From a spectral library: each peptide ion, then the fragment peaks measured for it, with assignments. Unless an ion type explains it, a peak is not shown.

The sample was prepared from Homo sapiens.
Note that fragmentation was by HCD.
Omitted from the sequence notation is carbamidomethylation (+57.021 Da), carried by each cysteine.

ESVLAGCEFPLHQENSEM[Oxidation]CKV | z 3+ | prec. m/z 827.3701
133.042=0.11 immonium C(cam)
157.134=0.11 internal-LA-CO
185.129=0.14 internal-LA
185.165=0.18 internal-VL-CO
189.087=0.13 a2
199.072=0.60 b2-H2O
213.160=0.14 internal-VL
217.082=0.39 b2
218.060=0.25 internal-GC
246.182=0.25 y2
289.097=0.15 internal-AGC
289.133=0.33 internal-CK
290.081=0.16 internal-CE
298.140=1.00 b3-H2O
308.073=0.09 internal-M[Oxidation]C
316.151=0.50 b3
347.102=0.35 internal-GCE
406.213=0.28 y3
411.224=0.29 b4-H2O
418.140=0.12 internal-AGCE
429.234=0.10 b4
436.168=0.11 internal-M[Oxidation]CK
437.149=0.12 internal-CEF
482.261=0.13 b5-H2O
489.249=0.10 y4-CH4SO
494.170=0.10 internal-GCEF
553.249=0.14 y4
565.209=0.12 internal-EM[Oxidation]CK
605.304=0.09 internal-PLHQE
639.266=0.13 y10^2
712.338=0.12 y12-CH4SO^2
744.336=0.20 y12^2
769.323=0.10 y6
817.870=0.15 y13^2
958.918=0.16 y16-CH4SO^2
990.917=0.14 y16^2
1076.465=0.11 y9-CH4SO
1140.462=0.09 y9
1213.526=0.13 y10-CH4SO
1277.527=0.15 y10
1423.664=0.23 y12-CH4SO
1487.664=0.20 y12
Confidence: 0.99

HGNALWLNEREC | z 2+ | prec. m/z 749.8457
110.072=1.00 immonium H
167.093=0.09 a2
195.088=0.61 b2
228.134=0.07 internal-LN
243.109=0.07 internal-GNA
291.120=0.19 b3-H2O
309.131=0.21 b3
352.175=0.08 a4
380.168=0.27 b4
464.193=0.13 y3
465.257=0.13 a5
493.253=0.30 b5
596.303=0.06 b10^2
661.325=0.09 b6-H2O
679.329=0.13 b6
707.278=0.22 y5
740.839=0.26 precursor-H2O^2
741.336=0.36 precursor-NH3^2
792.408=0.06 b7
820.360=0.31 y6
1006.444=0.49 y7
1119.526=0.26 y8
1190.568=0.19 y9
1287.568=0.06 y10-NH3
1304.604=0.33 y10
1361.626=0.45 y11
Confidence: 0.99